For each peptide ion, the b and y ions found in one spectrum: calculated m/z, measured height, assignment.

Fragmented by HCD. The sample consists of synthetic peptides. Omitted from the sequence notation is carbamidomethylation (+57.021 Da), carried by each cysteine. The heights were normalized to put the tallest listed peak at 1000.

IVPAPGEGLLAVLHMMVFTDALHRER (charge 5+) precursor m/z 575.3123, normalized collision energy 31
642.666|1000 y16^3
831.435|646 y22^3
753.371|590 y12^2
548.270|588 y13^3
213.160|552 b2
680.361|484 y17^3
622.331|414 y10^2
878.443|404 y14^2
687.851|350 y11^2
821.901|321 y13^2
585.964|301 y14^3
572.797|269 y9^2
391.225|268 y6^2
618.987|256 y15^3
175.119|233 y1
963.495|218 y16^2
927.977|188 y15^2
1020.037|154 y17^2
737.063|129 y19^3
710.406|114 y5
664.366|88 b7

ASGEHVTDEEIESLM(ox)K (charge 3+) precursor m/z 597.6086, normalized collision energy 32
1055.428|1000 b10
623.307|947 y5
494.264|578 y4
926.385|523 b9
736.391|458 y6
294.148|374 y2
797.342|361 b8
581.268|352 b6
482.199|193 b5
407.232|150 y3
682.315|146 b7
159.076|144 b2
147.113|102 y1
865.434|101 y7
312.157|92 y5^2
528.217|86 b10^2
463.696|85 b9^2
368.699|73 y6^2
1210.551|66 y10
860.391|59 y15^2
1168.512|57 b11
816.875|53 y14^2
399.175|48 b8^2
723.843|39 y12^2
994.476|34 y8
1109.503|22 y9
1309.619|17 y11

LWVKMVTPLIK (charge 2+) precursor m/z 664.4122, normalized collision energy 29
300.171|1000 b2
929.585|696 y8
801.490|637 y7
1028.654|637 y9
470.334|325 y4
147.113|293 y1
607.870|259 y10^2
514.830|224 y9^2
260.197|206 y2
670.450|200 y6
1068.627|180 b9
571.381|160 y5
399.239|156 b3
465.296|151 y8^2
858.491|126 b7
658.375|108 b5
478.275|43 b8^2
527.334|39 b4
757.443|37 b6

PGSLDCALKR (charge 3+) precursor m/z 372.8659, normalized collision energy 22
510.269|1000 y9^2
324.187|306 y5^2
481.758|227 y8^2
438.242|154 y7^2
470.225|126 b5
175.119|120 y1
155.081|104 b2
416.298|96 y3
381.700|87 y6^2
303.214|74 y2
487.335|60 y4
762.393|55 y6

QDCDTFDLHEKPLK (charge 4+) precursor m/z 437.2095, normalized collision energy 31
490.282|1000 y8^2
376.227|800 y6^2
563.816|747 y9^2
432.769|596 y7^2
147.113|493 y1
357.250|430 y3
614.387|236 y5
751.446|207 y6
485.345|191 y4
519.150|191 b4
244.093|180 b2
251.154|145 y6^3
404.123|121 b3
260.197|114 y2
620.198|100 b5
671.854|48 y11^2
864.530|44 y7
179.128|40 y3^2
288.848|38 y7^3
327.191|30 y8^3
979.557|27 y8
695.291|11 b11^2

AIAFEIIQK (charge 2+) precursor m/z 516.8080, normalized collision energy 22
848.488|1000 y7
185.128|479 b2
777.451|271 y6
256.166|146 b3
630.382|127 y5
424.747|95 y7^2
501.340|43 y4
147.113|37 y1
388.255|34 y3
481.289|34 y8^2
275.171|31 y2
645.361|27 b6
403.234|21 b4
532.277|19 b5
758.445|17 b7
389.229|13 y6^2
886.503|11 b8
961.572|5 y8
315.695|1 y5^2

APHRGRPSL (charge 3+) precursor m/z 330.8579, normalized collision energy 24
460.265|1000 y8^2
411.738|548 y7^2
430.236|60 b8^2
343.209|43 y6^2
169.097|28 b2